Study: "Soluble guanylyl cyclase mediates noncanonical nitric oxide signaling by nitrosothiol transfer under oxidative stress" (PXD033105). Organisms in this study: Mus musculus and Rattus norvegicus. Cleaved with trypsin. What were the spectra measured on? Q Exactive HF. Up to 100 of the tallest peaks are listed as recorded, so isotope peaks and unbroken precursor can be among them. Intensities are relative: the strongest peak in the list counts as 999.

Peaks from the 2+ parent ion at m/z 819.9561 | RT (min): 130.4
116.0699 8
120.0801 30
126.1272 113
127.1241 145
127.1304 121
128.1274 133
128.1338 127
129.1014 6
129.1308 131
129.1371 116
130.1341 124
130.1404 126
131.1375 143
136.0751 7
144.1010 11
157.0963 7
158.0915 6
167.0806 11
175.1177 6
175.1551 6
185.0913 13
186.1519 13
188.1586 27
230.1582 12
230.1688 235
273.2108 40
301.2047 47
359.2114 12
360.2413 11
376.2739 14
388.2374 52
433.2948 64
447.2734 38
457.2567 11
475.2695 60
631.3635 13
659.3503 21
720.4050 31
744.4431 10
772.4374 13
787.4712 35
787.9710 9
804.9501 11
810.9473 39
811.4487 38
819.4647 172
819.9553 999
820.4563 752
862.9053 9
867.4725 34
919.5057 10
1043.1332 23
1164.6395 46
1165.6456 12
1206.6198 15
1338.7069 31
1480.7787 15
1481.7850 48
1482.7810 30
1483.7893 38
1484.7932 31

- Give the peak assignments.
  y1 +K[+229.1629] 376.2739, y2 +G 433.2948, y5 +SAE 720.4050, y6 +F 867.4725, y9 +PSL 1164.6395, y11 +SS 1338.7069, b1 +[+229.1629]-A 301.2047, b2 +S 388.2374, b3 +S 475.2695, b5 +PS 659.3503, b6 +L 772.4374, b7 +F 919.5057, b10 +SAE 1206.6198, b3-H2O 457.2567, a1 273.2108, a2 360.2413, a3 447.2734, a6 744.4431, precursor-H2O(2+) 810.9473, precursor(2+) 819.9553, internal SP-CO 157.0963, internal SP-H2O 167.0806, internal SP 185.0913, imm(F) 120.0801, tag ion 230.1688, tag reporter 126.1272, tag reporter 127.1241, tag reporter 127.1304, tag reporter 128.1274, tag reporter 128.1338, tag reporter 129.1308, tag reporter 129.1371, tag reporter 130.1341, tag reporter 130.1404, tag reporter 131.1375, precursor-H2O(2+) iso1 811.4487, precursor(2+) iso1 820.4563, y9 iso1 1165.6456

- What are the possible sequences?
  1. [+229.1629]-ASSPSLFSAEGK[+229.1629] (99%)

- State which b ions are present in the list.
  b1, b2, b3, b5, b6, b7 and b10.

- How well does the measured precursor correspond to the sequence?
  Compared with the calculated m/z (819.9588), the error amounts to -3.3 ppm.

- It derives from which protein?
  SH3 domain-containing kinase-binding protein 1 (Sh3kbp1, Q925Q9, Rattus norvegicus), residues 629 to 640.

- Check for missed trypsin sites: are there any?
  No missed sites.